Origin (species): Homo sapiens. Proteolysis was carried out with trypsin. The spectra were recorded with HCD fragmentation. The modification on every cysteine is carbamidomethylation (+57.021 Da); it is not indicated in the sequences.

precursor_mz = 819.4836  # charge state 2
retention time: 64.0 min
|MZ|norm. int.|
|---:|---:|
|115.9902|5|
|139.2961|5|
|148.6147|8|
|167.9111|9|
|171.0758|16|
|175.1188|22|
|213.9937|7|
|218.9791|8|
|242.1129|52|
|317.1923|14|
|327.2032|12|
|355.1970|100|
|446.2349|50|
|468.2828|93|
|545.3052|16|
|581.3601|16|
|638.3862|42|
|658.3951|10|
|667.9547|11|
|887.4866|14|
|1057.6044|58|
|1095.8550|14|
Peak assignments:
171.0758  b1
175.1188  y1
242.1129  b2
317.1923  y3
327.2032  a3
355.1970  b3
446.2349  y4
468.2828  b4
545.3052  y5
581.3601  b5
638.3862  b6
658.3951  y6
887.4866  y8
1057.6044  y10
Proposed sequence: [Acetyl]-QALLLGLTQLVEAAR [99%]
Modifications: acetylation on the N-terminus; Chemical formula: C73H128N20O22; From protein: Soluble scavenger receptor cysteine-rich domain-containing protein SSC5D (SSC5D, A1L4H1); Residues: 1519-1533; Taxon: Homo sapiens